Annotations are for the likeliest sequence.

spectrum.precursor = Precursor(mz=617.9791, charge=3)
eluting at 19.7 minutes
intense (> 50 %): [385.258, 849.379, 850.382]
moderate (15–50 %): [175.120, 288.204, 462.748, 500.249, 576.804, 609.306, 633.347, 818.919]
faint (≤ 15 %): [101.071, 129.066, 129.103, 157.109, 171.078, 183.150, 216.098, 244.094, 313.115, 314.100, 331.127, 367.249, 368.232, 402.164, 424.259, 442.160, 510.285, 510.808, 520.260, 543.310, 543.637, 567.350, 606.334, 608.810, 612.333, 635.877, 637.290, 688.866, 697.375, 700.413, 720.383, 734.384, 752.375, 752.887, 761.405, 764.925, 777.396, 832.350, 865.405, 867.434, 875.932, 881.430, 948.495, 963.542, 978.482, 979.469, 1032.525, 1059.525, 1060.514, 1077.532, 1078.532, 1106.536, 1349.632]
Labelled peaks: 288.204 = y2, 175.120 = y1, 818.919 = y13(2+), 462.748 = y7(2+), 633.347 = y10(2+), 576.804 = y9(2+), 697.375 = y11(2+), 761.405 = y12(2+), 216.098 = b2, 752.887 = y12-NH3(2+), 331.127 = b3, 520.260 = y8(2+), 101.071 = immonium Q, 688.866 = y11-NH3(2+), 442.160 = b4-NH3, 867.434 = y14-NH3(2+), 157.109 = y1-H2O, 314.100 = b3-NH3, 313.115 = b3-H2O
Proposed peptide: TNDQQILDMPHRDLR (99%)
PTMs: none
Chemical formula: C76H126N26O26S
Intensity explained: 30%
Cleavages seen: 9 of 14
Specificity: one end was not made by the enzyme
Order not shown by the fragments: T1-N2, M9-D13

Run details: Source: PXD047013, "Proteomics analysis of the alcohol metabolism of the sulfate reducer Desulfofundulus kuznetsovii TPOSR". The sample is from Desulfofundulus sp. TPOSR. The digesting enzyme was trypsin. Instrument = Orbitrap Exploris 480; fragmentation = HCD.